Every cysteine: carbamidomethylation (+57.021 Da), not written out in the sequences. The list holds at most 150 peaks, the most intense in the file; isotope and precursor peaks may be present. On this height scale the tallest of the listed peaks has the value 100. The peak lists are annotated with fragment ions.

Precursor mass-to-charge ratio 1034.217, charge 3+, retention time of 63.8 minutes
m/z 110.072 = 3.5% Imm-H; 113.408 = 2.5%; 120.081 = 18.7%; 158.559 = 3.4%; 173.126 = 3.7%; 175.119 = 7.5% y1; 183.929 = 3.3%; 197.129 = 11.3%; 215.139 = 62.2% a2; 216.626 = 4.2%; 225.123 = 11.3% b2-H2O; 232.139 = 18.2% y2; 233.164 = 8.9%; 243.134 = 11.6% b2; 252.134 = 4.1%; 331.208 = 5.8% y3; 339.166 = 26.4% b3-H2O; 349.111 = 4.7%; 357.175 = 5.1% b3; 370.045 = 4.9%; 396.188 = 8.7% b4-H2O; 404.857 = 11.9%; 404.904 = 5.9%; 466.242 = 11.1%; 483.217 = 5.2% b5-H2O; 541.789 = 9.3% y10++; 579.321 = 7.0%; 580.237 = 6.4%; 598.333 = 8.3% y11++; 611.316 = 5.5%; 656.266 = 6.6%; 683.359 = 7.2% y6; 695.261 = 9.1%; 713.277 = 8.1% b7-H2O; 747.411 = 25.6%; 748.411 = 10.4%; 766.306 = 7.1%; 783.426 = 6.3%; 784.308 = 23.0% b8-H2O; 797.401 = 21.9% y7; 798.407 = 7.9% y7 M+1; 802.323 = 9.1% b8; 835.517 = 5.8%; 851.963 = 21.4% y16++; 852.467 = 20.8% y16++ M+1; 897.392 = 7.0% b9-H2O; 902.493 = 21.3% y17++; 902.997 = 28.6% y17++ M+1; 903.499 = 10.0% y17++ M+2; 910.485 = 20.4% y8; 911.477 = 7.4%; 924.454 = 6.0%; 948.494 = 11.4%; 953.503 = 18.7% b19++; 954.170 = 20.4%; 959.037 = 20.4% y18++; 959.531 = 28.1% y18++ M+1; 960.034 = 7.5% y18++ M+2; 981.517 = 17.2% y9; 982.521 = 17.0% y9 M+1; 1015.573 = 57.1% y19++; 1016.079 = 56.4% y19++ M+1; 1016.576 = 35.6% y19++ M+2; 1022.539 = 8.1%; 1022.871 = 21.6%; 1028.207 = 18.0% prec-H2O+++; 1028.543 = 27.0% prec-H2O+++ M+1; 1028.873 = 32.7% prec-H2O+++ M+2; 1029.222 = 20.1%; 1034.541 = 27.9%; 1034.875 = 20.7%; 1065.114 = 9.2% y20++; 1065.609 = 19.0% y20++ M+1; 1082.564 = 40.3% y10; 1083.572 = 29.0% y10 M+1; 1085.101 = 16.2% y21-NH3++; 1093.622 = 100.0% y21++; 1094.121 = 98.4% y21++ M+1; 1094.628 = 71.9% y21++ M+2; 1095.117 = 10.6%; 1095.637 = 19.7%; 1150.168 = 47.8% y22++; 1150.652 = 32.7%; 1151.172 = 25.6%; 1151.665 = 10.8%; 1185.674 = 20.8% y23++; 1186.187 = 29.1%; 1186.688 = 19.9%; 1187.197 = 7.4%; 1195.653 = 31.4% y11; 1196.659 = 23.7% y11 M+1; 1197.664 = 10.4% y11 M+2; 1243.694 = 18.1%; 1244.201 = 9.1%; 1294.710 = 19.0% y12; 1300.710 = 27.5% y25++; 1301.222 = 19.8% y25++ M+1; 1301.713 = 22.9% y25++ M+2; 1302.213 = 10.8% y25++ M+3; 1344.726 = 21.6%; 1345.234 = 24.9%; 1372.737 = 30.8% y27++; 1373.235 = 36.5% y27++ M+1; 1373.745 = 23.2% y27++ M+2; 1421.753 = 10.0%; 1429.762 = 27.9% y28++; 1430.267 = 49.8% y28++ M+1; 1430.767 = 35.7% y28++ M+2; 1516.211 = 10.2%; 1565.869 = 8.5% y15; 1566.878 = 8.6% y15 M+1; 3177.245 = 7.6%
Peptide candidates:
1. ELNGSDDALGVLITHGTLVITALNNHTVGR (confidence 0.99)
Modified residues: none
Formula: C133H222N40O45
Protein match: Brother of CDO (BOC, Q9BWV1)
Protein positions: 74-103
Neutral mass: 3099.629 Da
Residues the ladder does not order: E1-L2, G4-S5, G16-L18, N25-T27

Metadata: This one is from Homo sapiens. Protease: trypsin. Fragmentation: HCD.